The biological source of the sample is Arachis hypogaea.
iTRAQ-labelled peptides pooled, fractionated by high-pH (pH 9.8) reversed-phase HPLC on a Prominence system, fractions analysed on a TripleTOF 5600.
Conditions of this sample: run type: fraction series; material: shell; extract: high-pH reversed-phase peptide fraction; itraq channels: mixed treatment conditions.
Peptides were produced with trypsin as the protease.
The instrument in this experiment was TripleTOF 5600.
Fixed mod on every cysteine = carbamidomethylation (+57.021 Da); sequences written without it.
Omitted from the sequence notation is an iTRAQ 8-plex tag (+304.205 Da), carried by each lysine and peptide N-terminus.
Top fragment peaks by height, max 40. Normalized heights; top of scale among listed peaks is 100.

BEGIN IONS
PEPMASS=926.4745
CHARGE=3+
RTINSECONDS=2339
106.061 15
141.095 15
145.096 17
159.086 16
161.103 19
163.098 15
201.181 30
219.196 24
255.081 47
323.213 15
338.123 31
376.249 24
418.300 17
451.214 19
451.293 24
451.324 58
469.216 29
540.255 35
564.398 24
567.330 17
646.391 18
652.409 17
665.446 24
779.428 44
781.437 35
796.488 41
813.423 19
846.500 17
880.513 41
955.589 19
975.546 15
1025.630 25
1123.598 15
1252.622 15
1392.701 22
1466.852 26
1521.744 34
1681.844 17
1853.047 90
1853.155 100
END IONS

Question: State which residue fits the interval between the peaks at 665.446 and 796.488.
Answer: The two peaks differ by 131.042; this matches methionine (M), residue mass 131.040.

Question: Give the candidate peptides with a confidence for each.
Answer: SFIEVNEEGTEAAAASAMTIK (firm)

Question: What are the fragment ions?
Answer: 451.32 y1; 796.49 y4; 880.51 b5; 781.44 b4; 1521.74 b11-H2O; 665.45 y3; 564.40 y2; 1392.70 b10-H2O; 652.41 b3; 1681.84 b13; 1252.62 b8; 1123.60 b7

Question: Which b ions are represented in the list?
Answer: b3, b4, b5, b7, b8 and b13.